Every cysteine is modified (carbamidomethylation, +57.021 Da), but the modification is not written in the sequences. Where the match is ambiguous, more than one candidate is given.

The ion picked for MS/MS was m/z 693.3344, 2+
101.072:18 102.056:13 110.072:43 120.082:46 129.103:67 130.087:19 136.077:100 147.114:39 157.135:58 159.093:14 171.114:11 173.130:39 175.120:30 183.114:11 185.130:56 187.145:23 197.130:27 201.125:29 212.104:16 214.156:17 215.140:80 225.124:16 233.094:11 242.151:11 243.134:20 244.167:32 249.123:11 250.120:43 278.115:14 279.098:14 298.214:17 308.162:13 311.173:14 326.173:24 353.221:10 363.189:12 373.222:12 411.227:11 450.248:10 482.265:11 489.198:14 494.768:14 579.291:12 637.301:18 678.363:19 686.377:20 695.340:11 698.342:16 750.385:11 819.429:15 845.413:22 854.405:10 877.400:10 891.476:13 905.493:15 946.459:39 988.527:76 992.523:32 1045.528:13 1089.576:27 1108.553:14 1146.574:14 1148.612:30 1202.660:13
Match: NYGAELEFVTDK
Confidence in the match: 90%
PTMs: none | Elemental formula: C62H92N14O22 | Theoretical neutral mass: 1384.6511 Da | Mass error: +2.3 ppm | Matched intensity: 24% | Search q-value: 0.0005 | Precursor neutral mass: 1384.654 Da
Matched peaks: Imm-E 102.056, Imm-F 120.082, y1-H2O 129.103, y1-NH3 130.087, Imm-Y 136.077, y1 147.114, a2 250.120, b2 278.115, y3 363.189, y10 1108.553
Probably co-isolated: AIITPNVVEFQR, 2+, precursor 693.89. Ions: y1 175.120, b2 185.130, b3 298.214, y3 450.248, y4 579.291, y8 988.527, y9 1089.576, y10 1202.660

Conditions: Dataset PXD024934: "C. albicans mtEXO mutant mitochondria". The sample was obtained from Candida albicans. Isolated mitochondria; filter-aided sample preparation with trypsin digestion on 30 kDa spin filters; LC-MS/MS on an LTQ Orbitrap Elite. Recorded for this sample: material: isolated mitochondria; extract: FASP trypsin digest. Proteins were proteolysed with trypsin. The measurements used LTQ Orbitrap Elite as the mass spectrometer and HCD for fragmentation.